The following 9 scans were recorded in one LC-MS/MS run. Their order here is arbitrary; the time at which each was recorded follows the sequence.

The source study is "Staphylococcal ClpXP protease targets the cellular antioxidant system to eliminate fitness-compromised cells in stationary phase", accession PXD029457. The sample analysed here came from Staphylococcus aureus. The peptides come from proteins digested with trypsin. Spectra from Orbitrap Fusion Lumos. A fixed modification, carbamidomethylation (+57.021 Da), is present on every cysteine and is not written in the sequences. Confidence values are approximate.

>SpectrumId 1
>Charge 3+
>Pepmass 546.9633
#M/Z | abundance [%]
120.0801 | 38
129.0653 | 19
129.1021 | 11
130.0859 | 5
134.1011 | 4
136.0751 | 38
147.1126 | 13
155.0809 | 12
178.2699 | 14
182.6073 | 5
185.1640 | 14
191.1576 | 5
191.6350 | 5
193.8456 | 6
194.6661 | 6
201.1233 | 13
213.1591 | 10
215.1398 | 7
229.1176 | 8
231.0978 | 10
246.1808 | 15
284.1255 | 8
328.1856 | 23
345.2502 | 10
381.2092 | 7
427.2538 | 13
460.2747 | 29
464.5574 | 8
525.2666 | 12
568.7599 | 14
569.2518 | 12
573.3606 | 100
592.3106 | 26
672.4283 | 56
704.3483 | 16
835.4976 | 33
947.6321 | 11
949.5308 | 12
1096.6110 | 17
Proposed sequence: GAATELFNYVIDVVK (confidence 99%)
Annotation:
573.36 → y(5)
672.43 → y(6)
136.08 → immonium Y
120.08 → immonium F
835.50 → y(7)
460.27 → y(4)
328.19 → int. VID
129.07 → b(2)
1096.61 → y(9)
246.18 → y(2)
185.16 → int. VI-CO
427.25 → int. VIDV
201.12 → int. ID-CO
147.11 → y(1)
525.27 → b(6)-H2O
949.53 → y(8)
129.10 → y(1)-H2O
345.25 → y(3)
213.16 → int. VI
231.10 → int. TE
229.12 → int. ID
130.09 → y(1)-NH3
Elution time: 126.7 minutes

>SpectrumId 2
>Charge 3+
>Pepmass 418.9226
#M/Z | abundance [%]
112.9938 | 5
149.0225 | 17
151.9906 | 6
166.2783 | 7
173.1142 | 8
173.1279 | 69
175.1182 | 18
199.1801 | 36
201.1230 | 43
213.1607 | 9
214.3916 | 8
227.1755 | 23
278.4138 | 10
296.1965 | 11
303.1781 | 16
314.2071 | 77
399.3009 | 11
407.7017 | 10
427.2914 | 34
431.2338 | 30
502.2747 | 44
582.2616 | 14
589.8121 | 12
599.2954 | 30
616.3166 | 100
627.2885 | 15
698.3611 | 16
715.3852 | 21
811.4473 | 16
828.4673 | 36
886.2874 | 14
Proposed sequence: TVLILVNAQQR (confidence 99%)
Annotation:
616.32 → y(5)
314.21 → b(3)
173.13 → a(2)
502.27 → y(4)
201.12 → b(2)
828.47 → y(7)
199.18 → int. LI-CO
427.29 → b(4)
431.23 → y(3)
599.30 → y(5)-NH3
227.18 → int. LI
715.39 → y(6)
175.12 → y(1)
698.36 → y(6)-NH3
811.45 → y(7)-NH3
303.18 → y(2)
296.20 → b(3)-H2O
213.16 → int. VL
Elution time: 51.1 minutes

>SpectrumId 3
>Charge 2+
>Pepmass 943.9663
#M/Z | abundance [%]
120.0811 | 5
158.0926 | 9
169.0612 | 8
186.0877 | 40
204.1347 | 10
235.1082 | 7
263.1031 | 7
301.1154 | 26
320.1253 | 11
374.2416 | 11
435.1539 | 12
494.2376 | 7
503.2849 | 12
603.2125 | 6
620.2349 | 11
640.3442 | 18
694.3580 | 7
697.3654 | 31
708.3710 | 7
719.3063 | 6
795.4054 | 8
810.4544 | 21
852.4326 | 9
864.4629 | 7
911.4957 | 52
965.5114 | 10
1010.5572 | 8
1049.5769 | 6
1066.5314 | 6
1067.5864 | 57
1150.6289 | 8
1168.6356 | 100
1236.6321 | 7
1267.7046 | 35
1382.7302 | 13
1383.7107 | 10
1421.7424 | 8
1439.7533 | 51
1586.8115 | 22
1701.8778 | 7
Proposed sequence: NADFGDVTGVTLGHEGIGK (confidence 99%)
Annotation:
1168.64 → y(12)
1067.59 → y(11)
911.50 → y(9)
1439.75 → y(15)
186.09 → b(2)
1267.70 → y(13)
697.37 → y(7)
301.12 → b(3)
1586.81 → y(16)
810.45 → y(8)
640.34 → y(6)
1382.73 → y(14)
503.28 → y(5)
435.15 → int. DFGD
320.13 → int. DFG
374.24 → y(4)
620.23 → b(6)
204.13 → y(2)
158.09 → a(2)
1010.56 → y(10)
1150.63 → y(12)-H2O
1421.74 → y(15)-H2O
169.06 → b(2)-NH3
263.10 → int. DF
235.11 → int. DF-CO
1049.58 → y(11)-H2O
603.21 → b(6)-NH3
719.31 → b(7)
120.08 → immonium F
Elution time: 58.4 minutes

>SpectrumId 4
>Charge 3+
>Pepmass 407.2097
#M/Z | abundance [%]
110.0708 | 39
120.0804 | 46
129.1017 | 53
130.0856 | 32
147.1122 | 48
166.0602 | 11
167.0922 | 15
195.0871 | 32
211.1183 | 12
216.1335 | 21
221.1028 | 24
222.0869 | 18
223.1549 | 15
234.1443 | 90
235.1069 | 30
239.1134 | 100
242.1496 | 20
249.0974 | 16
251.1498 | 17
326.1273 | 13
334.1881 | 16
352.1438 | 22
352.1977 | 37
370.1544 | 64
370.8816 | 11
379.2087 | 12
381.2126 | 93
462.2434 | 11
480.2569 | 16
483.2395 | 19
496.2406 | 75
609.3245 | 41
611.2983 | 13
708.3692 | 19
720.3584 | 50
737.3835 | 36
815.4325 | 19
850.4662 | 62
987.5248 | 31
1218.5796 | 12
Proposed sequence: MTHIQLDFSK (confidence 99%)
Annotation:
239.11 → int. TH
381.21 → y(3)
234.14 → y(2)
496.24 → y(4)
370.15 → b(3)
850.47 → y(7)
129.10 → y(1)-H2O
720.36 → y(6)-NH3
147.11 → y(1)
120.08 → immonium F
609.32 → y(5)
110.07 → immonium H
352.20 → int. THI
737.38 → y(6)
130.09 → y(1)-NH3
987.52 → y(8)
235.11 → int. FS
221.10 → int. TH-H2O
352.14 → b(3)-H2O
216.13 → y(2)-H2O
242.15 → int. IQ
483.24 → b(4)
251.15 → int. HI
480.26 → int. THIQ
334.19 → int. THI-H2O
223.15 → int. HI-CO
611.30 → b(5)
379.21 → int. HIQ
211.12 → int. TH-CO
Elution time: 33.2 minutes

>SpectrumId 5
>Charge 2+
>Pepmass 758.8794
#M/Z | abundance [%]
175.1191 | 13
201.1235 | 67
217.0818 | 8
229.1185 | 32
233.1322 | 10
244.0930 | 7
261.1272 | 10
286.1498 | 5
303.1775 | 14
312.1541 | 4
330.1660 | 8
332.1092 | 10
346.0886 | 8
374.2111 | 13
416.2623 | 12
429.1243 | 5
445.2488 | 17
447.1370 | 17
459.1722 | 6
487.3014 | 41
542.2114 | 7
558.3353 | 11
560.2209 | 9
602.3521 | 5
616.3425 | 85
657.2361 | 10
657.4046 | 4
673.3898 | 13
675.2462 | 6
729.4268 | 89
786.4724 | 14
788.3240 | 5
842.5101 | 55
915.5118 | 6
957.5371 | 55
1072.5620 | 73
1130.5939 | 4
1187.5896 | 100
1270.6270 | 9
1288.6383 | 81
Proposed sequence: DLTDDDLIEAIQR (confidence 99%)
Annotation:
1187.59 → y(10)
729.43 → y(6)
616.34 → y(5)
1288.64 → y(11)
1072.56 → y(9)
201.12 → a(2)
957.54 → y(8)
842.51 → y(7)
487.30 → y(4)
229.12 → b(2)
447.14 → int. TDDD
303.18 → y(2)
175.12 → y(1)
416.26 → y(3)
657.24 → b(6)-H2O
332.11 → int. TDD
560.22 → b(5)
1270.63 → y(11)-H2O
217.08 → int. TD
330.17 → b(3)
346.09 → int. DDD
542.21 → b(5)-H2O
459.17 → int. DDDL
675.25 → b(6)
788.32 → b(7)
286.15 → y(2)-NH3
312.15 → b(3)-H2O
Elution time: 108.2 minutes

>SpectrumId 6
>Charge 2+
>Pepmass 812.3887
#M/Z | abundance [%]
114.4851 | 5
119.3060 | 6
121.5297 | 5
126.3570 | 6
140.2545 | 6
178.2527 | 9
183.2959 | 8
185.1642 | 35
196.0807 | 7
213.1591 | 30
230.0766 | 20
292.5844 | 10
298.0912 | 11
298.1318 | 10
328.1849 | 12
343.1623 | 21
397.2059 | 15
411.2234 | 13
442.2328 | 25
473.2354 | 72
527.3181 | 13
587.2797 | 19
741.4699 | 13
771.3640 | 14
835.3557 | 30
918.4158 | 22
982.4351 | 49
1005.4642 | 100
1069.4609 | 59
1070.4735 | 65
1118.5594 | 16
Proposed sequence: VLDNISFTM[Oxidation]NPNDK (confidence 99%)
Annotation:
1005.46 → y(9)-CH4SO
473.24 → y(4)
1070.47 → y(9) iso1
1069.46 → y(9)
982.44 → y(8)
185.16 → a(2)
835.36 → y(7)
213.16 → b(2)
442.23 → b(4)
343.16 → int. LDN
230.08 → int. DN
587.28 → y(5)
771.36 → y(7)-CH4SO
328.18 → b(3)
Elution time: 48.3 minutes

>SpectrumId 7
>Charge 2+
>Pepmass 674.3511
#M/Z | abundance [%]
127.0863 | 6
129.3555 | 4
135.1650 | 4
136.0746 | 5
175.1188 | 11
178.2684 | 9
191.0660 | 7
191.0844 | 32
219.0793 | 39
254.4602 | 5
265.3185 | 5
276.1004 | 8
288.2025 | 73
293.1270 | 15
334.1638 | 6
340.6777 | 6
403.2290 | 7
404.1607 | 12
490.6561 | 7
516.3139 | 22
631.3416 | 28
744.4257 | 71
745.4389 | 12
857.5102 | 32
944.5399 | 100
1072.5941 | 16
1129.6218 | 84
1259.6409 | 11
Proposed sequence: M[Oxidation]AGQSIIDLDIR (confidence 99%)
Annotation:
944.54 → y(8)
1129.62 → y(10)
288.20 → y(2)
744.43 → y(6)
219.08 → b(2)
857.51 → y(7)
191.08 → a(2)
631.34 → y(5)
516.31 → y(4)
1072.59 → y(9)
404.16 → b(4)
175.12 → y(1)
276.10 → b(3)
403.23 → y(3)
Elution time: 69.9 minutes

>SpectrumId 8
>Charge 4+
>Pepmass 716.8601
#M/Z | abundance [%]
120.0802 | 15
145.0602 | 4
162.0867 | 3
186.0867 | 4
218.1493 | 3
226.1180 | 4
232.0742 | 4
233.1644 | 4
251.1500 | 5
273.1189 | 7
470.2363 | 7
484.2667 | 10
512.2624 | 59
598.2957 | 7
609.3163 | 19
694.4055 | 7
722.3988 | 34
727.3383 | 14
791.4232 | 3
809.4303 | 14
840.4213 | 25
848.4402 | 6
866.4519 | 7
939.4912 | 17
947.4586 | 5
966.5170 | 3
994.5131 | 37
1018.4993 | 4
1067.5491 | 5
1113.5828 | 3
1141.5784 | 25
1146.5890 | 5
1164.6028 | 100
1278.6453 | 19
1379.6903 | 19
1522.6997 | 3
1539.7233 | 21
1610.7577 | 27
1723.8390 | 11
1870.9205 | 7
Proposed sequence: HLGGFPISGQFLACTNPQVIEQHDAK (confidence 99%)
Annotation:
1164.60 → y(10)
512.26 → b(5)
994.51 → b(10)
722.40 → b(7)
1610.76 → y(14)
840.42 → y(7)
1141.58 → b(11)
1539.72 → y(13)
1278.65 → y(11)
1379.69 → y(12)
609.32 → b(6)
939.49 → y(8)
120.08 → immonium F
809.43 → b(8)
727.34 → y(6)
1723.84 → y(15)
484.27 → a(5)
273.12 → int. SGQ
694.41 → a(7)
598.30 → y(5)
470.24 → y(4)
866.45 → b(9)
1870.92 → y(16)
848.44 → b(9)-H2O
251.15 → b(2)
1146.59 → y(10)-H2O
1067.55 → y(9)
232.07 → int. AC
145.06 → int. SG
186.09 → int. GQ
226.12 → int. PQ
1113.58 → a(11)
218.15 → y(2)
1522.70 → y(13)-NH3
791.42 → b(8)-H2O
966.52 → a(10)
Elution time: 79.4 minutes

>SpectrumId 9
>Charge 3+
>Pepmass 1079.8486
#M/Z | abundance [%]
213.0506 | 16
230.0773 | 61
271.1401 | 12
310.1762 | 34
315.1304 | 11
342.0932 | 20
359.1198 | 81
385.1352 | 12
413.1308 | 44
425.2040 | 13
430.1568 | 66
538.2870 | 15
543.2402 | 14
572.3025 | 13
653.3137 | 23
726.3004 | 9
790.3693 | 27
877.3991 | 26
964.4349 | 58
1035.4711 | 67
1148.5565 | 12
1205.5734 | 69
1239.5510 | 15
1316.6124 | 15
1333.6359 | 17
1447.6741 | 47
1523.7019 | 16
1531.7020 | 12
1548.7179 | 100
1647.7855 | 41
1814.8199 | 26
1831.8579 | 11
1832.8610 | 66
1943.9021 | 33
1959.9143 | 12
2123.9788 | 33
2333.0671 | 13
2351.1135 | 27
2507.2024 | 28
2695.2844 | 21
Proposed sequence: DNEALSTGVNIYQGQVTNQGLASSHDLDYK (confidence 99%)
Annotation:
1548.72 → y(14)
359.12 → b(3)
1205.57 → y(11)
1035.47 → y(9)
1832.86 → y(17)
430.16 → b(4)
230.08 → b(2)
964.43 → y(8)
1447.67 → y(13)
413.13 → b(4)-NH3
1647.79 → y(15)
310.18 → y(2)
1943.90 → y(18)-NH3
2123.98 → y(19)
2507.20 → y(23)
2351.11 → y(21)
790.37 → y(6)
877.40 → y(7)
653.31 → y(5)
2695.28 → y(25)
342.09 → b(3)-NH3
1333.64 → y(12)
213.05 → b(2)-NH3
538.29 → y(4)
1316.61 → y(12)-NH3
543.24 → b(5)
425.20 → y(3)
271.14 → int. GVN
1148.56 → y(10)
1531.70 → y(14)-NH3
315.13 → int. NEA
Elution time: 80.3 minutes